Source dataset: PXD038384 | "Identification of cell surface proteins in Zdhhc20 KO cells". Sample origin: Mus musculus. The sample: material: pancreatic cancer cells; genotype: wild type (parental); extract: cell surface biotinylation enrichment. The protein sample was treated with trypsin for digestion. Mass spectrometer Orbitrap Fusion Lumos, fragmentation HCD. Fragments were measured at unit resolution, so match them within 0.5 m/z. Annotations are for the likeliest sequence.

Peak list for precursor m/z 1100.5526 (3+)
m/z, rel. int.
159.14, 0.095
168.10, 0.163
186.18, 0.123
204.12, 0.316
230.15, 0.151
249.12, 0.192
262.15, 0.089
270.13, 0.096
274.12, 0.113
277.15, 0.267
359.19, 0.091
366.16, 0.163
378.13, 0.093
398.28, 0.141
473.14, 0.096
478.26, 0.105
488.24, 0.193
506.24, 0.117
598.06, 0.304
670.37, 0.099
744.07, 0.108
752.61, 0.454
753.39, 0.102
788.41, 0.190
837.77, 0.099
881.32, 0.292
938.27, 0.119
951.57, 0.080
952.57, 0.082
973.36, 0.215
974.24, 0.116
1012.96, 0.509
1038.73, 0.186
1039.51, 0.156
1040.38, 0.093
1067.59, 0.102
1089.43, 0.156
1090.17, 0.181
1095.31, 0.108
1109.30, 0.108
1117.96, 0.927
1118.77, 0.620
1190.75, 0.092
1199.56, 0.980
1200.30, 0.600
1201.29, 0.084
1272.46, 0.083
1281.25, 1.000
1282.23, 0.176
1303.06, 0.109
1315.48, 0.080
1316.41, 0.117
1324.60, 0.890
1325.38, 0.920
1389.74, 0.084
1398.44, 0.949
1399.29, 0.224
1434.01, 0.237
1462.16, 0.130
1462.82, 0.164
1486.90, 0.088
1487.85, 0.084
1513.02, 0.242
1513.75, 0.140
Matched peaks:
262.15	y_2
670.37	y_6
951.57	y_9
598.06	y_11^2
752.61	y_14^2
788.41	y_15^2
837.77	y_16^2
881.32	y_17^2
973.36	y_19^2
1089.43	y_21^2
1117.96	y_22^2
1199.56	y_23^2
1324.60	y_25^2
1462.16	y_28^2
277.15	b_2
378.13	b_3
506.24	b_5
1389.74	y_13-NH3
1486.90	y_14-NH3
488.24	b_5-H2O
249.12	a_2
478.26	a_5
1038.73	y_10 or y_20^2
1487.85	y_14-NH3 13C
Peptide call: FETGAFSYYGTMALSVAPPDRSPALPTPLSR
Reliability: 0.99
PTMs: none
Precursor error: +0.8 ppm
Intensity explained: 41%
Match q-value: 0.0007
Protein: Metal transporter CNNM4 (Cnnm4, Q69ZF7)
Measured neutral mass: 3298.636 Da